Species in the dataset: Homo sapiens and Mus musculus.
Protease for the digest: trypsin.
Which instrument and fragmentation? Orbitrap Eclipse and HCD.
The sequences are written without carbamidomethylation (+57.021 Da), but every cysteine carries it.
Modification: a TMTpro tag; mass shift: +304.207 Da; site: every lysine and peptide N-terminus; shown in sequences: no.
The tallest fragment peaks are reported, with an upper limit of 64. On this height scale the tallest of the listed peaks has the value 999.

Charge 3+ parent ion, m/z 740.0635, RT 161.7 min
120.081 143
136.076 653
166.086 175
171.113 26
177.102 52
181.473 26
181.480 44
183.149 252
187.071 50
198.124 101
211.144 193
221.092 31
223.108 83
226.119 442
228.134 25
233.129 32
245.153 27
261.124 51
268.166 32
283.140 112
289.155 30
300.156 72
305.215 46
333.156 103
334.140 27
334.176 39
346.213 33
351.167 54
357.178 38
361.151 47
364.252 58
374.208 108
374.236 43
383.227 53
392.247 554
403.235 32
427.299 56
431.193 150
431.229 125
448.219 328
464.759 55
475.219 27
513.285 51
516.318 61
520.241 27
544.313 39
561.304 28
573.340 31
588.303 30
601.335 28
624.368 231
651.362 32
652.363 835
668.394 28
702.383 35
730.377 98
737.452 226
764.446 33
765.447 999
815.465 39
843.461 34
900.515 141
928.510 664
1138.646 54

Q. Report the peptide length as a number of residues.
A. Residues: 17.

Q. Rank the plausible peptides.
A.
- SPYLYPLYGLGELPQGF: 0.99

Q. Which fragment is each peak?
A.
120.081,immonium F
136.076,immonium Y
166.086,y1
171.113,int GL
183.149,int PL-CO
187.071,int GE
198.124,int PQ-CO
211.144,int PL
221.092,int YG
223.108,y2
226.119,int PQ
228.134,int GLG
233.129,int PY-CO
261.124,int PY
283.140,int PQG
300.156,int LGE
305.215,tag ion
333.156,y3-H2O
334.140,y3-NH3
334.176,int LYG
351.167,y3
357.178,int GLGE
364.252,a1
374.208,int PYL
392.247,b1
431.193,y4-NH3
431.229,int PLYG
448.219,y4
544.313,int PLYGL
561.304,y5
601.335,int PLYGLG
624.368,a3
652.363,b3
737.452,a4
765.447,b4
900.515,a5
928.510,b5
1138.646,b7

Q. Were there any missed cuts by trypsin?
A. None.

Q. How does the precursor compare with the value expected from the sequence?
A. The m/z calculates to 740.0634, so the error is +0.2 ppm.

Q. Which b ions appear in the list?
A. b1, b3, b4, b5 and b7.

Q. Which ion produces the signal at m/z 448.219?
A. The signal at m/z 448.219 corresponds to y4, namely the last 4 residues (PQGF), charge 1+.